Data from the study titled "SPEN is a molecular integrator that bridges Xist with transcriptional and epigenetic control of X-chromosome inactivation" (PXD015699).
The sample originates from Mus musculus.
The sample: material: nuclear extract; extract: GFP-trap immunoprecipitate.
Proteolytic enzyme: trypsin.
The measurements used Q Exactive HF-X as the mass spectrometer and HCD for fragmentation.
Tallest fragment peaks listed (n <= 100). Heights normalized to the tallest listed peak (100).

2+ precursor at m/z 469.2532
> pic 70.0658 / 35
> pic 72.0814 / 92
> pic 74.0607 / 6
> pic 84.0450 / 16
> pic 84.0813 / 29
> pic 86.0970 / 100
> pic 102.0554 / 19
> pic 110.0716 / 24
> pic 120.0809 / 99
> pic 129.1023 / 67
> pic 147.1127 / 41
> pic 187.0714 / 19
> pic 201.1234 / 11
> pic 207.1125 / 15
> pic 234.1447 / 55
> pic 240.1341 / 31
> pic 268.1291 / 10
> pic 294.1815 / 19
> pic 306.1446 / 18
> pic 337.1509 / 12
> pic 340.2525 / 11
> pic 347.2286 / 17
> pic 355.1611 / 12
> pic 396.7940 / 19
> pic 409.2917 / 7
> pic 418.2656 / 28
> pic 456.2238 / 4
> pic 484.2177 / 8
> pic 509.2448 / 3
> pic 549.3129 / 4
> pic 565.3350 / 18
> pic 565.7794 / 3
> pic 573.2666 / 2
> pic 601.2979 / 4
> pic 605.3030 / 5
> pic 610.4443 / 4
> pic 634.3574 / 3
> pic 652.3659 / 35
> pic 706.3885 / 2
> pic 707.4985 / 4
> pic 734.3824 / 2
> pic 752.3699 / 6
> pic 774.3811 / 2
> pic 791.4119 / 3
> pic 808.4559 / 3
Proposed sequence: EGVSFAISK [99%]
PTMs: none
Elemental formula: C42H68N10O14
Calculated mass: 936.4916 Da
Precursor mass error: +0.2 ppm
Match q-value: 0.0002
Protein's organism: Mus musculus
Assignments:
72.0814 → immonium V
84.0450 → immonium E-H2O
84.0813 → immonium K-NH3
86.0970 → immonium L/I
102.0554 → a1
120.0809 → immonium F
129.1023 → y1-H2O
147.1127 → y1
187.0714 → b2
201.1234 → y4-NH3 2+
234.1447 → y2
268.1291 → b3-H2O
306.1446 → int SFA
347.2286 → y3
355.1611 → b4-H2O
418.2656 → y4
565.3350 → y5
573.2666 → b6-H2O
634.3574 → y6-H2O
652.3659 → y6
808.4559 → y8